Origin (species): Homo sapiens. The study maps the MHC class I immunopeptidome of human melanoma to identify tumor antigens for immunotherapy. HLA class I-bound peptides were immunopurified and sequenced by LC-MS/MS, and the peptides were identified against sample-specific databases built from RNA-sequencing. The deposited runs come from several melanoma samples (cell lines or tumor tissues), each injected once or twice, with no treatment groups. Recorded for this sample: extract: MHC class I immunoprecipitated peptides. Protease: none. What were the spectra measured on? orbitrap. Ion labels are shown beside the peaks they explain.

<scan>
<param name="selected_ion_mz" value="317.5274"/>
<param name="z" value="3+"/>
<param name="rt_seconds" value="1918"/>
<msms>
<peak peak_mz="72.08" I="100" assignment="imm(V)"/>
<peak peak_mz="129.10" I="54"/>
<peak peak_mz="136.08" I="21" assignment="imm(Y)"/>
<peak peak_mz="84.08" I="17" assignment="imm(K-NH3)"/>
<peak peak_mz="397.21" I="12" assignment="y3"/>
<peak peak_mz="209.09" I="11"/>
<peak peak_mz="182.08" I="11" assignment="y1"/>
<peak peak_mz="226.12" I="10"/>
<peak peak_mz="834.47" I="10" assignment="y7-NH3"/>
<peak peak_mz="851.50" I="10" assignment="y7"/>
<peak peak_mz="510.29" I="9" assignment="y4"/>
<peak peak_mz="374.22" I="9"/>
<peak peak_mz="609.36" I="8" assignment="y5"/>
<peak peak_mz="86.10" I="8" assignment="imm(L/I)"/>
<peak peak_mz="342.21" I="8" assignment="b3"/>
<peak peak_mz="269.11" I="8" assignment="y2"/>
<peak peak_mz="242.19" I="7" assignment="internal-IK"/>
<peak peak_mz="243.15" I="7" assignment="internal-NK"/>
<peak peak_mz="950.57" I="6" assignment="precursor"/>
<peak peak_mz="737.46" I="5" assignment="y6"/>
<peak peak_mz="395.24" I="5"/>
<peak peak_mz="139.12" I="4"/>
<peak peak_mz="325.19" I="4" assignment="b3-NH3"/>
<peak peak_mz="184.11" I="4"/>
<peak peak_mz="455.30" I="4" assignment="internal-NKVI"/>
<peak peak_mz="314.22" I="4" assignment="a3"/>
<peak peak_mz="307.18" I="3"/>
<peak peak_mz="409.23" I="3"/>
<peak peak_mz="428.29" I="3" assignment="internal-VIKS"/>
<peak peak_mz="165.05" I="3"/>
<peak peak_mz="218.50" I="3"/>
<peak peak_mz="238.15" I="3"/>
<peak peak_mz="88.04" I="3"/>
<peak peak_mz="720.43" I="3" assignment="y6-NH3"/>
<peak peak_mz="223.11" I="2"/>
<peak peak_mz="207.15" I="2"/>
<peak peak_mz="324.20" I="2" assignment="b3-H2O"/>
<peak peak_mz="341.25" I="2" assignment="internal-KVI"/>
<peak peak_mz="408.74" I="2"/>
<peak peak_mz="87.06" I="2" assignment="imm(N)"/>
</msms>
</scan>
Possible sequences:
1. VNKVIKSY: very strong, 99%
Modified residues: none
Elemental formula: C44H75N11O12
Error: +0.7 ppm
Taxon: Homo sapiens
Neutral mass: 949.560 Da
Order not shown by the fragments: none